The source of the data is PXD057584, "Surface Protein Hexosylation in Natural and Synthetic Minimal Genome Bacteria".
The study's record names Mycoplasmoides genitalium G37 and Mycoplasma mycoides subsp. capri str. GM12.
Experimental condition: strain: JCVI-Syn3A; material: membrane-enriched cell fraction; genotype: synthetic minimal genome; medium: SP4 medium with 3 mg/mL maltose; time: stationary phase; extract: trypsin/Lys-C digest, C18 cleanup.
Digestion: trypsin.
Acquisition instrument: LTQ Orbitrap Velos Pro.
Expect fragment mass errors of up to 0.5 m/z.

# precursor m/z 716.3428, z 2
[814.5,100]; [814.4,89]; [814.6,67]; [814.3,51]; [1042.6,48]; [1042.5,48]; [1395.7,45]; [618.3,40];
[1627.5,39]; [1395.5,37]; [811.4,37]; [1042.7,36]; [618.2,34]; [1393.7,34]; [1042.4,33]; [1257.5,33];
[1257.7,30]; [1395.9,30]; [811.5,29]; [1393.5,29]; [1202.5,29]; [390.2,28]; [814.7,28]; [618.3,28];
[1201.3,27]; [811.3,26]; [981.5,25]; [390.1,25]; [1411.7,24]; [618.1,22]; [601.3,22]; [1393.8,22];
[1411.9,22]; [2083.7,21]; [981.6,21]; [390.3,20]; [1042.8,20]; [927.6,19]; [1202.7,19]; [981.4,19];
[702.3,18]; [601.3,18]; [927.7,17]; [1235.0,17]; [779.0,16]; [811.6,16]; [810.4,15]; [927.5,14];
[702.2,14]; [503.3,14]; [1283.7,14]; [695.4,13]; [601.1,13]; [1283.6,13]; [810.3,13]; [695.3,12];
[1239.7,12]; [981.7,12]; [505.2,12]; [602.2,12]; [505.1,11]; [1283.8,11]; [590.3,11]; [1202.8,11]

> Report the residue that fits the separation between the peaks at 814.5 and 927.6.
The observed gap, 113.1, agrees with the residue mass of leucine or isoleucine (L/I), 113.1.

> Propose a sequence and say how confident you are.
DNC(cam)DITPLIDQK
Certainty: high, 99%

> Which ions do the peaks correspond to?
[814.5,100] [y7]; [814.4,89] [unknown]; [814.6,67] [unknown]; [814.3,51] [unknown]; [1042.6,48] [y9]; [1042.5,48] [unknown]; [1395.7,45] [unknown]; [618.3,40] [b5];
[1627.5,39] [unknown]; [1395.5,37] [unknown]; [811.4,37] [unknown]; [1042.7,36] [unknown]; [618.2,34] [unknown]; [1393.7,34] [unknown]; [1042.4,33] [unknown]; [1257.5,33] [unknown];
[1257.7,30] [unknown]; [1395.9,30] [unknown]; [811.5,29] [unknown]; [1393.5,29] [unknown]; [1202.5,29] [y10]; [390.2,28] [unknown]; [814.7,28] [unknown]; [618.3,28] [unknown];
[1201.3,27] [unknown]; [811.3,26] [unknown]; [981.5,25] [unknown]; [390.1,25] [b3 or y3]; [1411.7,24] [unknown]; [618.1,22] [unknown]; [601.3,22] [b5-NH3]; [1393.8,22] [unknown];
[1411.9,22] [unknown]; [2083.7,21] [unknown]; [981.6,21] [unknown]; [390.3,20] [unknown]; [1042.8,20] [unknown]; [927.6,19] [y8]; [1202.7,19] [unknown]; [981.4,19] [unknown];
[702.3,18] [b6-NH3]; [601.3,18] [unknown]; [927.7,17] [unknown]; [1235.0,17] [unknown]; [779.0,16] [unknown]; [811.6,16] [unknown]; [810.4,15] [unknown]; [927.5,14] [unknown];
[702.2,14] [unknown]; [503.3,14] [y4]; [1283.7,14] [unknown]; [695.4,13] [y6-H2O]; [601.1,13] [unknown]; [1283.6,13] [unknown]; [810.3,13] [unknown]; [695.3,12] [unknown];
[1239.7,12] [unknown]; [981.7,12] [unknown]; [505.2,12] [b4]; [602.2,12] [unknown]; [505.1,11] [unknown]; [1283.8,11] [unknown]; [590.3,11] [a5]; [1202.8,11] [unknown]

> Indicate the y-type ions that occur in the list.
y4, y7, y8, y9 and y10.

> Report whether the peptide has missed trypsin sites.
None were missed.